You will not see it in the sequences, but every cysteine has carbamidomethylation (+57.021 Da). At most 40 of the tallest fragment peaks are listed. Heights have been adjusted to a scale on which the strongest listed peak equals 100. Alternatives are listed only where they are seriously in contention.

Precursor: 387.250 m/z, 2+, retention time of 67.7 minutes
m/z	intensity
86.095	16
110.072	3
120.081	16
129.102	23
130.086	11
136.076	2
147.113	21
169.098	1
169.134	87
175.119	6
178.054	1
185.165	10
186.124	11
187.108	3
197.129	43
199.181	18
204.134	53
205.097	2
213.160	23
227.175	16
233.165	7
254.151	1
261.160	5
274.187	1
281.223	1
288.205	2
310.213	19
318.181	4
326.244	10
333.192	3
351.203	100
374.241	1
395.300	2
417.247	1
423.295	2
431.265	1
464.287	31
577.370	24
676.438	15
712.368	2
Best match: PVIIFGK
Estimated confidence: 99%
Modifications: none; Chemical formula: C39H64N8O8; Calculated mass: 772.4847 Da; Matched intensity: 96%; Precursor neutral mass: 772.485 Da
Fragment ions: y1 +K 147.113; y2 +G 204.134; y3 +F 351.203; y4 +I 464.287; y5 +I 577.370; y6 +V 676.438; b2 +PV 197.129; b3 +I 310.213; b4 +I 423.295; y1-H2O 129.102; y1-NH3 130.086; y2-H2O 186.124; y2-NH3 187.108; y3-H2O 333.192; a2 169.134; a4 395.300; int VI-CO 185.165; int II-CO 199.181; int FG 205.097; int VI 213.160; int II 227.175; int IF-CO 233.165; int IF 261.160; int IFG 318.181; int VII 326.244; int IIF 374.241; int IIFG 431.265; immonium L/I 86.095; immonium F 120.081

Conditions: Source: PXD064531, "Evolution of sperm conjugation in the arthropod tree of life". Recorded for this sample: organism: Cuerna striata; material: spermatostyles (pooled from several males); extract: SDS-PAGE gel slice, in-gel tryptic digest; fraction: gel slice 2. Digestion enzyme: trypsin. Source instrument: Orbitrap Fusion Lumos.